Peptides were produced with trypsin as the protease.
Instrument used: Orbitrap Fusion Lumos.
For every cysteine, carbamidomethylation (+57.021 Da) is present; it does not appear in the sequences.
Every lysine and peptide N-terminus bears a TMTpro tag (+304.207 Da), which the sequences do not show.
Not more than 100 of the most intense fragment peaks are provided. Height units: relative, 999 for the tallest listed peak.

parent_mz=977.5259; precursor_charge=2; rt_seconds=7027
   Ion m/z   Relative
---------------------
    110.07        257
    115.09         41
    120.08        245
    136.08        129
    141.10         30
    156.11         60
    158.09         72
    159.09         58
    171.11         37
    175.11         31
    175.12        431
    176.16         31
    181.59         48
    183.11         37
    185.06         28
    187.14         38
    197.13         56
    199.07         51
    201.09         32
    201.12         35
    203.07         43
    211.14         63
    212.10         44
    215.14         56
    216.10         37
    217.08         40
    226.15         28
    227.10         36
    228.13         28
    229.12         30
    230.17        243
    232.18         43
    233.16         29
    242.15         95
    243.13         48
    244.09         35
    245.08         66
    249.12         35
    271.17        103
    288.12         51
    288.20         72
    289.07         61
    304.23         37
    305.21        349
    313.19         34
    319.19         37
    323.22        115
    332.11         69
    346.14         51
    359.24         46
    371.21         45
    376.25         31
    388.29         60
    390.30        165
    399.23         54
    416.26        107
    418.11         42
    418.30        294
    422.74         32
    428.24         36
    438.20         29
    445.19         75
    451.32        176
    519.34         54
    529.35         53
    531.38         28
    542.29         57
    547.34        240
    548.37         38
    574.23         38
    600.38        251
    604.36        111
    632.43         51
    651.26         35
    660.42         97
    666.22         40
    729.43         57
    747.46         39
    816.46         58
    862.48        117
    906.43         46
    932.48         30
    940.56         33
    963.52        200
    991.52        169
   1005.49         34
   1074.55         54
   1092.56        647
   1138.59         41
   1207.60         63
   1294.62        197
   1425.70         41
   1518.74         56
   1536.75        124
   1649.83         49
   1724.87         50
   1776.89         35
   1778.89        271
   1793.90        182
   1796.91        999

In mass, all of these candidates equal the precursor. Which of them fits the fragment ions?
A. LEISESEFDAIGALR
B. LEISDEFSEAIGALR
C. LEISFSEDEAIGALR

B, LEISDEFSEAIGALR. Looking at matched b and y ions, we get 18 for A, 21 for B and 15 for C.

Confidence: 0.99
Peak annotations: Imm-F (120.08), y_1-NH3 (158.09), internal-IG (171.11), y_1 (175.12), internal-IS-H2O (183.11), internal-SD-H2O (185.06), internal-SE-H2O (199.07), internal-EA (201.09), internal-IS (201.12), internal-SD (203.07), internal-EI-CO (215.14), internal-SE (217.08), internal-AIG (242.15), internal-EI (243.13), internal-DE (245.08), y_2-NH3 (271.17), internal-SEA (288.12), y_2 (288.20), intact tag (305.21), internal-AIGA (313.19), internal-SDE (332.11), y_3 (359.24), a_1 (390.30), y_4-NH3 (399.23), y_4 (416.26), b_1 (418.30), internal-EISD (445.19), a_2 (519.34), y_5 (529.35), b_2 (547.34), y_6 (600.38), a_3 (632.43), b_3 (660.42), y_7 (729.43), b_4 (747.46), y_8 (816.46), b_5 (862.48), y_9 (963.52), b_6 (991.52), y_10-H2O (1074.55), y_10 (1092.56), b_7 (1138.59), y_11 (1207.60), y_12 (1294.62), b_10 (1425.70), y_14-H2O (1518.74), y_14 (1536.75)